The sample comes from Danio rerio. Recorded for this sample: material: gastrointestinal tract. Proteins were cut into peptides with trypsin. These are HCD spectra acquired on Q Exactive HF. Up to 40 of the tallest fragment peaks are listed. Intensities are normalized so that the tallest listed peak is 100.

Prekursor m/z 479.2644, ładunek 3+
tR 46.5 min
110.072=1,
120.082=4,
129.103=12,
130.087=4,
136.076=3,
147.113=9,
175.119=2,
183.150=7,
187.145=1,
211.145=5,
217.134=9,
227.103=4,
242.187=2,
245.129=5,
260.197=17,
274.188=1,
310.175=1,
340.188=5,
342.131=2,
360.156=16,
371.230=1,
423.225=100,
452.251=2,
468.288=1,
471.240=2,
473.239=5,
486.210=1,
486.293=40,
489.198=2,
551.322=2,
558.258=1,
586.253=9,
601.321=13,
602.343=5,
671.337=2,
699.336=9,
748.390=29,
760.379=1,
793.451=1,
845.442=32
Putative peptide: SNAEIKEIVAAYK
Est. probability: 90%
Modifications: none
Formula: C64H106N16O21
Calculated monoisotopic mass: 1434.7718 Da
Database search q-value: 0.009
From protein: Annexin A4 isoform X1 (anxa4, A0AC58GJ28)
Taxon: Danio rerio
Residues the ladder does not order: S1-K6, E7-I8
Marked peaks:
* 129.10 = y1-H2O
* 130.09 = y1-NH3
* 136.08 = imm Y
* 147.11 = y1
* 245.13 = a3
* 310.18 = y2
* 452.25 = y4
* 551.32 = y5
* 793.45 = y7
Probable second peptide in the scan: IPFDPELK/2 at m/z 479.77, with b2 211.15, y2 260.20, b4 473.24, y4 486.29, y5 601.32, b6 699.34, y6 748.39, y7 845.44